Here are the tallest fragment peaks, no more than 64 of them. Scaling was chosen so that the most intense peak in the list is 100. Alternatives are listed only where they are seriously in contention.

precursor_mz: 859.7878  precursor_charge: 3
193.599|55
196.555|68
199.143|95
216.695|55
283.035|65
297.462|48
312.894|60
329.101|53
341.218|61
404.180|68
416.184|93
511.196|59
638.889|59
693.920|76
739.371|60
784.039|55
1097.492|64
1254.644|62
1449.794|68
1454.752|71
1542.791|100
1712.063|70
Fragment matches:
* 199.143 = b2
* 1454.752 = y14
* 1254.644 = y12
Putative peptide: VVLGAPDEAALSSLSENLTQAGVAHK
Estimated probability: 60%

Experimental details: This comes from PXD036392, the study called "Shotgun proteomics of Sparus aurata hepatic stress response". Species: Sparus aurata. Conditions of this sample: material: liver; trial: net handling; time: 45 days. Digestion of the proteins employed trypsin. Data were collected on Q Exactive.